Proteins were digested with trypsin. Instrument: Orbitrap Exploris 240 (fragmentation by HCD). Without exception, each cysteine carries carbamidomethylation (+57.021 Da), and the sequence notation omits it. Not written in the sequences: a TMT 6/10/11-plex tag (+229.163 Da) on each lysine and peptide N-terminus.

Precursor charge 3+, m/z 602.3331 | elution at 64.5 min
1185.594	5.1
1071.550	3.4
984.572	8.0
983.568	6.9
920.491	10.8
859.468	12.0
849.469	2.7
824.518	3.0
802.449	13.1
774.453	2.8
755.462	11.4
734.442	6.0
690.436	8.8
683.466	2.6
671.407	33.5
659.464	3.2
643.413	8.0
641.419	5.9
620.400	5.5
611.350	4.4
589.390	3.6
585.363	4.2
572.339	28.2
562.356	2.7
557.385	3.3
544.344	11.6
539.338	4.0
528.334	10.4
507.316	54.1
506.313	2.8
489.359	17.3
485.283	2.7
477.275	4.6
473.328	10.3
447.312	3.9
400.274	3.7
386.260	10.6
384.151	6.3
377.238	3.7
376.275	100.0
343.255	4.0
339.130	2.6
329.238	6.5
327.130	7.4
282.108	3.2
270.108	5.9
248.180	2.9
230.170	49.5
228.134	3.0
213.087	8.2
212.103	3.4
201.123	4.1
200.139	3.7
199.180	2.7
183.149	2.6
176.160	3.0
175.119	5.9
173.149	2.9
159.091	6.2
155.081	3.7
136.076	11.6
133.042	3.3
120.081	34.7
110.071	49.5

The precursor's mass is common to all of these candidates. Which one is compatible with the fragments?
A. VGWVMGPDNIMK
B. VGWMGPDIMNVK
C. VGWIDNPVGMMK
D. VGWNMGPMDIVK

A
Matched b and y ions stand at 13 for A, 5 for B, 5 for C and 4 for D.

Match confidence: near certain
Fragment ions:
* 376.275 = y(1)
* 507.316 = y(2)
* 620.400 = y(3)
* 734.442 = y(4)
* 849.469 = y(5)
* 329.238 = b(1)
* 386.260 = b(2)
* 572.339 = b(3)
* 671.407 = b(4)
* 802.449 = b(5)
* 859.468 = b(6)
* 1071.550 = b(8)
* 1185.594 = b(9)
* 544.344 = a(3)
* 643.413 = a(4)
* 774.453 = a(5)
* 155.081 = int. GP
* 200.139 = int. NI-CO
* 213.087 = int. PD
* 228.134 = int. NI
* 270.108 = int. GPD
* 327.130 = int. PDN
* 384.151 = int. GPDN
* 159.091 = imm W
* 230.170 = cleaved tag